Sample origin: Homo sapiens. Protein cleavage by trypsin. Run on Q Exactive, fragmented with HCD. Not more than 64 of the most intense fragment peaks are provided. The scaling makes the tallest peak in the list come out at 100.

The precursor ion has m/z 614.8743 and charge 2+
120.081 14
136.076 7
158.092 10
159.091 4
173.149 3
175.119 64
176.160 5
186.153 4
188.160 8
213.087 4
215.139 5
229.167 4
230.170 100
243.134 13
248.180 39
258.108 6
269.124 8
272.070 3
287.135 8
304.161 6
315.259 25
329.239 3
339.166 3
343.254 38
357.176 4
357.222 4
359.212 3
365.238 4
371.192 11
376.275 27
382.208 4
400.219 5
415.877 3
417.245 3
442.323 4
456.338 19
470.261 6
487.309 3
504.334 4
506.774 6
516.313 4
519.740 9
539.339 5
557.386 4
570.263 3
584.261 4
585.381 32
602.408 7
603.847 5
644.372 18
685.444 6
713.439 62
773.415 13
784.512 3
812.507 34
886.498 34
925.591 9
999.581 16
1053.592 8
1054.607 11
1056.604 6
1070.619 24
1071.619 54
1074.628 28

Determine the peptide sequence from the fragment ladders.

With m/z 614.8743 and charge 2+, the precursor has a neutral mass of 1227.734 Da.

y series (read from the C-terminus; start 19.018, water plus a proton):
y1 175.119: +156.101 = R
y2 304.161: +129.042 = E
y3 417.245: +113.084 = L/I
y4 516.313: +99.068 = V
y5 644.372: +128.059 = Q
y6 773.415: +129.043 = E
y7 886.498: +113.083 = L/I
MH+ minus the last y ion: 342.24 = L/I with the terminal +229.16

For the b series, read from the N-terminus and start from a proton (1.007):
b1 343.254: +342.247 = L/I with the terminal +229.16
b2 456.338: +113.084 = L/I
b3 585.381: +129.043 = E
b4 713.439: +128.058 = Q
b5 812.507: +99.068 = V
b6 925.591: +113.084 = L/I
Subtracting water and the last b ion from MH+: 285.14 = maybe E + R, or V + W; order not shown

[TMT6plex]-IIEQVLER is the matched peptide, and its calculated mass is 1227.739 Da. The ladders do not distinguish L from I.

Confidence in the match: 0.99
Ions assigned: 230.170 = tag ion; 175.119 = y1; 713.439 = b4; 343.254 = b1; 812.507 = b5; 886.498 = y7; 585.381 = b3; 315.259 = a1; 456.338 = b2; 644.372 = y5; 243.134 = internal IE; 773.415 = y6; 371.192 = internal IEQ; 158.092 = y1-NH3; 925.591 = b6; 287.135 = y2-NH3; 470.261 = internal IEQV; 304.161 = y2; 258.108 = internal EQ; 685.444 = a4; 400.219 = y3-NH3; 215.139 = internal IE-CO; 516.313 = y4; 357.176 = internal EQV; 557.386 = a3; 784.512 = a5; 417.245 = y3; 339.166 = internal EQV-H2O